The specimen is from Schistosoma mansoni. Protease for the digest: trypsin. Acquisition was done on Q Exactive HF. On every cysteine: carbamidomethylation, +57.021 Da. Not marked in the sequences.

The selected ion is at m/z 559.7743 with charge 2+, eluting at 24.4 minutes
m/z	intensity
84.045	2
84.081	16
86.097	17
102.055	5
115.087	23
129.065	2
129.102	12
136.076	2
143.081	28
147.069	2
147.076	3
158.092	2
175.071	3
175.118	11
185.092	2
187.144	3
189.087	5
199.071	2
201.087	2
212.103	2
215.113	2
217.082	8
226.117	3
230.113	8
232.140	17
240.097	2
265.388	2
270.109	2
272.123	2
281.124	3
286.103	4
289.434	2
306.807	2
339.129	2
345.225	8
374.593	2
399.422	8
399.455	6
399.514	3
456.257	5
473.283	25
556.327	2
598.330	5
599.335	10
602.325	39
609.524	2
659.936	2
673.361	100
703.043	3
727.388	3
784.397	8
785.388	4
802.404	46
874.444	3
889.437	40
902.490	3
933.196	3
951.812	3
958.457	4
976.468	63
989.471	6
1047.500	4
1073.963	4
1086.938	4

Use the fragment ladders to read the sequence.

With m/z 559.7743 and charge 2+, the precursor has a neutral mass of 1117.534 Da.

y ions read from the C-terminal end; the starting point is water plus a proton (19.018):
y1 175.118: +156.100 = R
y2 232.140: +57.022 = G
y3 345.225: +113.085 = L/I
y4 473.283: +128.058 = Q
y5 602.325: +129.042 = E
y6 673.361: +71.036 = A
y7 802.404: +129.043 = E
y8 889.437: +87.033 = S
y9 976.468: +87.031 = S
y10 1047.500: +71.032 = A
Whole peptide (MH+) minus the last y ion: 71.04 = A

b ions in order from the N-terminus, measured from a proton (1.007):
b2 143.081: +142.074 = a mass that would fit A + A
b3 230.113: +87.032 = S

Peptide matched to the spectrum: AASSEAEQLGR, computed mass 1117.536 Da. Note that the steps do not separate L from I.

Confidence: 99%
Interpreted peaks: 84.045 E-H2O immonium, 86.097 L/I immonium, 102.055 E immonium, 115.087 a2, 143.081 b2, 147.076 internal SS-CO, 158.092 y1-NH3, 175.071 internal SS, 175.118 y1, 189.087 internal SE-CO, 199.071 internal SE-H2O, 201.087 internal EA, 212.103 b3-H2O, 215.113 y2-NH3, 217.082 internal SE, 230.113 b3, 232.140 y2, 345.225 y3, 456.257 y4-NH3, 473.283 y4, 602.325 y5, 673.361 y6, 784.397 y7-H2O, 802.404 y7, 889.437 y8, 958.457 y9-H2O, 976.468 y9, 1047.500 y10